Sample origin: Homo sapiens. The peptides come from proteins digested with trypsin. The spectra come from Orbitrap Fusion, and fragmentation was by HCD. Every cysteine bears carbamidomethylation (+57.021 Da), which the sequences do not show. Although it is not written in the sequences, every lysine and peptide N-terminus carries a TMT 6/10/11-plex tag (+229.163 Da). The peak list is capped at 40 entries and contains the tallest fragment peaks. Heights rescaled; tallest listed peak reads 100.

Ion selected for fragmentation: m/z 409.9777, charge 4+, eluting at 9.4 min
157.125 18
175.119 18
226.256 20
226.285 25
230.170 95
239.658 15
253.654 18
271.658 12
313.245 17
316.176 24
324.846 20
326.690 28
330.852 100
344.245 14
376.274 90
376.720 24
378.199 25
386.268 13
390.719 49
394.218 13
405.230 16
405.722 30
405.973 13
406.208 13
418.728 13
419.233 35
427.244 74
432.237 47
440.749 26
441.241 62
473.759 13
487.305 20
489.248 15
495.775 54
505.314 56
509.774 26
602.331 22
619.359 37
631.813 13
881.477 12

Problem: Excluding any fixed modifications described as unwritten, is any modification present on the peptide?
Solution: No modification to report.

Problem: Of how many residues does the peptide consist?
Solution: Residue count: 9.

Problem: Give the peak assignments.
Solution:
y1 +K 376.274
y2 +E 505.314
y3 +N 619.359
b1 +R 386.268
b3++ +HE 326.690
b4++ +Q 390.719
b5 +T 881.477
b5++ 441.241
b6++ +H 509.774
b7+++ +N 378.199
y2-H2O 487.305
y3-NH3 602.331
b2-NH3++ 253.654
b5-H2O++ 432.237
precursor-NH3++++ 405.722
cleaved tag 230.170
precursor-NH3++++ 13C 405.973

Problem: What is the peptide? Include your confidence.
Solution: RHEQTHNEK
How sure: confident

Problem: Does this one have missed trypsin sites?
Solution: 1; cleavage was missed after R1.

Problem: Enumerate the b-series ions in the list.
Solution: b1, b3, b4, b5, b6 and b7.